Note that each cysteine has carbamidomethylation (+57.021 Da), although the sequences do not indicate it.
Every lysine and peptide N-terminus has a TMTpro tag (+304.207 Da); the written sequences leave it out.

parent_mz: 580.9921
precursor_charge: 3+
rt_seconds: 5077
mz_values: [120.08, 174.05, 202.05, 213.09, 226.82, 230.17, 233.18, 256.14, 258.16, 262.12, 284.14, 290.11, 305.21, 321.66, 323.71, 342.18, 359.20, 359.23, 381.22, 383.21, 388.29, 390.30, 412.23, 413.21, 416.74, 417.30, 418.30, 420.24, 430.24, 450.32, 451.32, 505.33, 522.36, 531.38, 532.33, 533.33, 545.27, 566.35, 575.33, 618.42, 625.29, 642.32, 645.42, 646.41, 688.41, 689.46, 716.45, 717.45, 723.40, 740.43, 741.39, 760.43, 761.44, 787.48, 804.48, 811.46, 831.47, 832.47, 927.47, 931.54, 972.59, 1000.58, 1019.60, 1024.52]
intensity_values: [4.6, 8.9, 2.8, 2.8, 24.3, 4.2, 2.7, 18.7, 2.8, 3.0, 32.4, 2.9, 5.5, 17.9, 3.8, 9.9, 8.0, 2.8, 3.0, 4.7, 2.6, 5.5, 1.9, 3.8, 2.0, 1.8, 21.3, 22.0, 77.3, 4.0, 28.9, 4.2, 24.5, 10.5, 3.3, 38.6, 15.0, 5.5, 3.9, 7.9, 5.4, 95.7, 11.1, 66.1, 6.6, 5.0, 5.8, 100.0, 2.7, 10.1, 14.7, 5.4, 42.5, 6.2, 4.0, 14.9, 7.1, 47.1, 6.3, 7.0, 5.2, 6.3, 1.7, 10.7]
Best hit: DLLAPWVPDAPSR 99%
Modifications: only the fixed ones
Formula: C74[13C]7H126N18[15N]2O22
Theoretical neutral mass: 1739.9531 Da
Precursor error: +0.8 ppm
Bond coverage: 10 of 12
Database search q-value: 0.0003
Precursor neutral mass: 1739.954 Da
Order not fixed by the main ion series: P11-R13
Annotation: int. PD = 213.09, int. PW-CO = 256.14, int. PW = 284.14, whole tag = 305.21, y6²⁺ = 321.66, y3-NH3 = 342.18, y3 = 359.20, int. PWV = 383.21, y4-H2O = 412.23, y4-NH3 = 413.21, b1 = 420.24, y4 = 430.24, a2 = 505.33, b2 = 533.33, y5 = 545.27, a3 = 618.42, y6-NH3 = 625.29, y6 = 642.32, b3 = 646.41, b4 = 717.45, y7 = 741.39, y8 = 927.47, b6 = 1000.58, y9 = 1024.52

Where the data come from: The protease used was trypsin. Instrument: Orbitrap Fusion Lumos.